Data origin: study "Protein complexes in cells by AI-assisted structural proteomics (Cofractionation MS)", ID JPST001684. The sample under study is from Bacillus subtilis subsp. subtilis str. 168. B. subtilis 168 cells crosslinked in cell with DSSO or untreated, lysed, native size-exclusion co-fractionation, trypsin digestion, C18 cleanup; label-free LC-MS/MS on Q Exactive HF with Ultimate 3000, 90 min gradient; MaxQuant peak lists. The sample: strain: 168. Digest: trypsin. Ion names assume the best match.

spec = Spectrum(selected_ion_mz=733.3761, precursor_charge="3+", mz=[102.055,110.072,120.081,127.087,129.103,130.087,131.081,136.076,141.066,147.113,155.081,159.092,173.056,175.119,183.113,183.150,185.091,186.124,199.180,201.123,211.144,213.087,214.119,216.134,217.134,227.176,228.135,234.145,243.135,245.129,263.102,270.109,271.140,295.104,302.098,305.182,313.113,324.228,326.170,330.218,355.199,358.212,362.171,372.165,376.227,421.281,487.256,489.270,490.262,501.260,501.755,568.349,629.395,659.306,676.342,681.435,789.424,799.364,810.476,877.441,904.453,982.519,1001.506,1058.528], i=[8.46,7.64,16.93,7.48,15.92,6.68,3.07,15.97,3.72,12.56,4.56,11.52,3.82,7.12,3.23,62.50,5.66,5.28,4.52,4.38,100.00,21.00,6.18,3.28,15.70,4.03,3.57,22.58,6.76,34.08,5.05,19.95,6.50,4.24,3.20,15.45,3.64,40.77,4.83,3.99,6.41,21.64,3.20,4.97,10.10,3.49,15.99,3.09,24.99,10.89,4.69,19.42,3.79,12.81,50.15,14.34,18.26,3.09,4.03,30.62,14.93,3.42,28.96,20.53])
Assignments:
147.11	y1+
234.15	y2+
305.18	y3+
490.26	y5+
676.34	y6+
789.42	y7+
904.45	y8+
1001.51	y9+
501.26	y9++
1058.53	y10+
211.14	b2+
324.23	b3+
421.28	b4+
568.35	b5+
681.44	b6+
810.48	b7+
982.52	b9+
129.10	y1-H2O+
130.09	y1-NH3+
216.13	y2-H2O+
358.21	y4-H2O+
183.15	a2+
127.09	int. GP-CO
155.08	int. GP
173.06	int. GD
185.09	int. PD-CO
199.18	int. II-CO
213.09	int. PD
217.13	int. PF-CO
227.18	int. II
243.14	int. IE
245.13	int. PF
270.11	int. GPD
302.10	int. EGD
326.17	int. PDI
372.17	int. WNA
487.26	int. PFIE
659.31	int. PFIEGD
102.06	imm. E
120.08	imm. F
159.09	imm. W
Sequence: PIIPFIEGDGTGPDIWNAASK
Confidence: high, 99%
Calculated mass: 2197.1055 Da
Mass error: +0.4 ppm
Matched intensity: 83%
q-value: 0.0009
Organism: Bacillus subtilis
Cleavage: one end was not made by the enzyme